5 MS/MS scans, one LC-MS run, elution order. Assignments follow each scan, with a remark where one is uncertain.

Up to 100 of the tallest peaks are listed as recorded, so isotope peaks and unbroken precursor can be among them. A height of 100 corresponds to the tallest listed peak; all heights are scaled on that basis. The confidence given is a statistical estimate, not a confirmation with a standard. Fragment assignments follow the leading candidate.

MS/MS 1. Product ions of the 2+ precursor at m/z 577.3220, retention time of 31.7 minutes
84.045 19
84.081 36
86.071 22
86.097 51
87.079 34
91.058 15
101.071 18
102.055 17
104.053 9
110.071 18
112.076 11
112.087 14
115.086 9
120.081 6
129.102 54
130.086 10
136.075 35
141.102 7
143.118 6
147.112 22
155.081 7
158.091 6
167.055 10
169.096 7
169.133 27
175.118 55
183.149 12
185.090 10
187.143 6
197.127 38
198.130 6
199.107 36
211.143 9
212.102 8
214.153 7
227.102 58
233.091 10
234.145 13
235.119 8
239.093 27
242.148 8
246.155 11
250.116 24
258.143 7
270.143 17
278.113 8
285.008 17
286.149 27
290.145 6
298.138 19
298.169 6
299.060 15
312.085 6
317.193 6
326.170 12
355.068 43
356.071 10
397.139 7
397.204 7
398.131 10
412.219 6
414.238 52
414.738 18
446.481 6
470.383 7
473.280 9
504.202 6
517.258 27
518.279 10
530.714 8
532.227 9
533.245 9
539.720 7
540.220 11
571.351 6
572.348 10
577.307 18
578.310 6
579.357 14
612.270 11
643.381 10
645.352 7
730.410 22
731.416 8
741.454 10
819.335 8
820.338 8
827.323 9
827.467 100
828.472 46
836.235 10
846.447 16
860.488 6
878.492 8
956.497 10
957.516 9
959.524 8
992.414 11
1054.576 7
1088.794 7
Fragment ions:
E-H2O immonium	84.045
Q immonium	101.071
E immonium	102.055
R-NH3 immonium	112.087
y1-NH3	158.091
a2	169.133
y1	175.118
b2	197.127
b2 iso1	198.130
y2	246.155
internal SAV	258.143
b3	326.170
y8²⁺	414.238
y8²⁺ iso1	414.738
y4	473.280
y10-H2O²⁺	518.279
y5	572.348
y6	643.381
y7	730.410
y7 iso1	731.416
y8	827.467
y8 iso1	828.472
Peptide candidates:
1. VPEPSAVQVAR selected as M+1: 99%

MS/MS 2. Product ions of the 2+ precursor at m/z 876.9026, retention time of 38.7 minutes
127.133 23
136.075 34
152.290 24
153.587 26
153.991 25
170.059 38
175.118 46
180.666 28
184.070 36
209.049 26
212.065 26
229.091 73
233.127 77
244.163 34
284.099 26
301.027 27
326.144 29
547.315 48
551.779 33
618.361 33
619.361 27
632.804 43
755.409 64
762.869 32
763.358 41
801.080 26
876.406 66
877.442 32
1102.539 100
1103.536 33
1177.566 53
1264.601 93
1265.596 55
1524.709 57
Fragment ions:
Y immonium	136.075
y1	175.118
b2-NH3	212.065
b2	229.091
b3	326.144
y5	547.315
y9-H2O²⁺	551.779
y6	618.361
y6 iso1	619.361
y11²⁺	632.804
y7	755.409
y13²⁺	762.869
y9-H2O	1102.539
y9-H2O iso1	1103.536
y10	1177.566
y11	1264.601
y11 iso1	1265.596
y13	1524.709
Peptide candidates:
1. NNPYSGW[+15.9949]YHAATTVR: 70%

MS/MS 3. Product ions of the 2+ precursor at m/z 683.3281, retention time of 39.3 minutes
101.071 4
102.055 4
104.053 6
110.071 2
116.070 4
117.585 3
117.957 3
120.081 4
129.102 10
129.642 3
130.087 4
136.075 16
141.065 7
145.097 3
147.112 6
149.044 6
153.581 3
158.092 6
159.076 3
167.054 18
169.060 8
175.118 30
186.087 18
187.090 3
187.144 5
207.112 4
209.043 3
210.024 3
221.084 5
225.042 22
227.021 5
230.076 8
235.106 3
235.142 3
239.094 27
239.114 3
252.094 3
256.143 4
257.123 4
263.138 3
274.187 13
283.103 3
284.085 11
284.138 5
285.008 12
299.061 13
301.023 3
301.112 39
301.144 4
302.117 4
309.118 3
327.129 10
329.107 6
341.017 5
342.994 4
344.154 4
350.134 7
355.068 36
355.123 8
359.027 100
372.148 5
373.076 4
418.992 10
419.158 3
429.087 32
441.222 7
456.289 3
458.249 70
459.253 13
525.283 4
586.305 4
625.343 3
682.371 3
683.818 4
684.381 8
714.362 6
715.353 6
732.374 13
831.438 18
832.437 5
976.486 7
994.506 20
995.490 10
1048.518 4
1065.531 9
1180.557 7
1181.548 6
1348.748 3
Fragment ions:
Q immonium	101.071
Y immonium	136.075
a2	158.092
b2-NH3	169.060
y1	175.118
b2	186.087
b2 iso1	187.090
y2	274.187
b3-H2O	283.103
b3-NH3	284.085
b3	301.112
b3 iso1	302.117
a4	344.154
internal DAY	350.134
b4-NH3	355.123
b4	372.148
y3-H2O	458.249
y3-H2O iso1	459.253
y4-H2O	586.305
y5-NH3	715.353
y5	732.374
y6	831.438
y6 iso1	832.437
y7	994.506
y8-NH3	1048.518
y8	1065.531
y9	1180.557
Peptide candidates:
1. ANDAYVQQW[+15.9949]VR: 70%

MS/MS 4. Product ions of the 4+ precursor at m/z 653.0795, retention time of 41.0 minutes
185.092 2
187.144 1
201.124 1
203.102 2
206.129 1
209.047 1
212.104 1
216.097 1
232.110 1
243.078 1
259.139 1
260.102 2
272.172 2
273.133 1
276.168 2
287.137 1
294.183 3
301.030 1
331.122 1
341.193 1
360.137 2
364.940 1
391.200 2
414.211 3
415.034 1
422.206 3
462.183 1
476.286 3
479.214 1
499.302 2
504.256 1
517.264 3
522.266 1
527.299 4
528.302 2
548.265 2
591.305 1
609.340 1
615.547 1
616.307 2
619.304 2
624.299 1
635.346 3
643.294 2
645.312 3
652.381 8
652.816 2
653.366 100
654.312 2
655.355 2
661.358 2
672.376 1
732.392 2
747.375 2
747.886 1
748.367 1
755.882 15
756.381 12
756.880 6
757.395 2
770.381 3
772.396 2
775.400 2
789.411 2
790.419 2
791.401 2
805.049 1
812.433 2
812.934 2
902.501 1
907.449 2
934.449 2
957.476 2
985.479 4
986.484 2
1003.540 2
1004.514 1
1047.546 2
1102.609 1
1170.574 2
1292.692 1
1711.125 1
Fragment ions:
internal PSR	341.193
b4	414.211
y4	476.286
a5	499.302
y14³⁺	504.256
b5	527.299
b5 iso1	528.302
y5	591.305
b6	655.355
y14-NH3²⁺	747.375
y14²⁺	755.882
y14²⁺ iso1	756.381
y14²⁺ iso2	756.880
b7	770.381
y7-H2O	772.396
y7	790.419
y15²⁺	812.433
y15²⁺ iso1	812.934
a9	957.476
b9	985.479
b9 iso1	986.484
y11	1170.574
Peptide candidates:
1. RGEAIQDSQIPSRPGPEAQDTSIR selected as M+1: 90%

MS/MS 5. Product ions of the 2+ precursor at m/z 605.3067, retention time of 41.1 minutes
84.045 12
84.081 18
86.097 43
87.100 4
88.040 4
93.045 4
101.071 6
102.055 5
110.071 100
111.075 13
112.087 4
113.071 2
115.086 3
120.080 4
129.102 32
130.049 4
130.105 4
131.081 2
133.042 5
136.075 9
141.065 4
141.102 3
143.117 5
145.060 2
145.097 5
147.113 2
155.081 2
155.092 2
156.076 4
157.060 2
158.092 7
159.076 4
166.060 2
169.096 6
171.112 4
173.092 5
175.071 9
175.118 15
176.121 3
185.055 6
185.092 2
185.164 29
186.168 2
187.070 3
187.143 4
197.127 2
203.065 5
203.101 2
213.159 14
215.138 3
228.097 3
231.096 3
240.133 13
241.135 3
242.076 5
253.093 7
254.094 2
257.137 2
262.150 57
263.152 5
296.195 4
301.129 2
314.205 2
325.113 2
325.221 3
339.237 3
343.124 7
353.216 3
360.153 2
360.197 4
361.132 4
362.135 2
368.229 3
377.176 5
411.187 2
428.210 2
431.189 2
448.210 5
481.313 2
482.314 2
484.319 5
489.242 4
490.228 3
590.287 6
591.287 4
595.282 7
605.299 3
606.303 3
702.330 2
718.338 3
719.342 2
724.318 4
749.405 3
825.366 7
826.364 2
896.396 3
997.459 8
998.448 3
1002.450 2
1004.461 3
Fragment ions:
E-H2O immonium	84.045
L/I immonium	86.097
L/I immonium iso1	87.100
E immonium	102.055
R-NH3 immonium	112.087
F immonium	120.080
y1-NH3	158.092
y1	175.118
y1 iso1	176.121
a2	185.164
a2 iso1	186.168
b2	213.159
y2	262.150
y2 iso1	263.152
b3-H2O	296.195
b3	314.205
y3-NH3	360.153
y3	377.176
y4-NH3	431.189
y4	448.210
y9-H2O²⁺	490.228
y5	595.282
y6	724.318
y7	825.366
y7 iso1	826.364
y8	896.396
y9	997.459
Peptide candidates:
1. VLTATEFAN[+0.9840]SR: 99%

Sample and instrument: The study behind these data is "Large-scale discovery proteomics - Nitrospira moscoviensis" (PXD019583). The sample was prepared from Nitrospira moscoviensis. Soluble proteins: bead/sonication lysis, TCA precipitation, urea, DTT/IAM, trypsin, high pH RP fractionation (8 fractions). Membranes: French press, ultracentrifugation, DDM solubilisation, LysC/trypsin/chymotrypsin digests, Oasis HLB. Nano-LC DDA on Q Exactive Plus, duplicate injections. Experimental condition: run type: fraction series; strain: M-1; genome: NZ_CP011801.1; material: cells; medium: NOB mineral salts medium with nitrite; setting: membrane bioreactor, steady state; extract: soluble protein fraction, high pH reversed-phase fractionated; fraction: high pH fraction 3. The proteins had been digested by trypsin.